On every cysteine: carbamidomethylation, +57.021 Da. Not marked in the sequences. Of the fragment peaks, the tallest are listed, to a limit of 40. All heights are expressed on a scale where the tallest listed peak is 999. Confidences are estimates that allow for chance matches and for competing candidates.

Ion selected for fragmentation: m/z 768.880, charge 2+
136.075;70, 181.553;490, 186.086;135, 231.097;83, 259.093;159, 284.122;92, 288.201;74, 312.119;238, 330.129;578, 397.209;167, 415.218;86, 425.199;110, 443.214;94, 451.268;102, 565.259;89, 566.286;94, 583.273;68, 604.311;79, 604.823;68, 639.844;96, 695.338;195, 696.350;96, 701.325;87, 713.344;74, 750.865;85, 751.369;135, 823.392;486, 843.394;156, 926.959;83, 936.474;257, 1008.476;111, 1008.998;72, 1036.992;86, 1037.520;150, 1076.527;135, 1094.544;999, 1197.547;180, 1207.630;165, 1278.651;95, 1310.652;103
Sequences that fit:
1. EEAIGTIQEDYLR - 99%
Chemical formula: C66H105N17O25
Calculated mass: 1535.7468 Da
Matched intensity: 67%
Assigned peaks:
* 136.075 = imm. Y
* 231.097 = a2
* 259.093 = b2
* 288.201 = y2
* 312.119 = b3-H2O
* 330.129 = b3
* 415.218 = a4
* 425.199 = b4-H2O
* 443.214 = b4
* 451.268 = y3
* 566.286 = y4
* 583.273 = b6-H2O
* 604.311 = y10++
* 639.844 = y11++
* 695.338 = y5
* 696.350 = b7-H2O
* 823.392 = y6
* 936.474 = y7
* 1037.520 = y8
* 1076.527 = y9-H2O
* 1094.544 = y9
* 1207.630 = y10
* 1278.651 = y11

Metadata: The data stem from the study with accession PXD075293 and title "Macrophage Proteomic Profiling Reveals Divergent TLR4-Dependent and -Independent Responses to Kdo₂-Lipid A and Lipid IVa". Organism: Mus musculus. Immortalized mouse bone-marrow-derived macrophages were stimulated with hexa-acylated Kdo2-lipid A or tetra-acylated lipid IVa extracellularly, by transfection, or by Pam3CSK4 priming followed by transfection (non-canonical inflammasome stimulation), and profiled by label-free proteomics. These runs are a pilot comparing acyloxyacyl hydrolase (AOAH) knockout and wild-type macrophages under double stimulation with Kdo2-lipid A. Conditions of this sample: strain: immortalized bone-marrow-derived macrophages (iBMDM); material: cells; genotype: AOAH knockout; treatment: Pam3CSK4 priming then transfected Kdo2-lipid A (double stimulation); time: 6 h priming then 24 h transfection. The proteins were cleaved with trypsin. The mass spectrometer used was LTQ Orbitrap Elite, with HCD as the fragmentation method.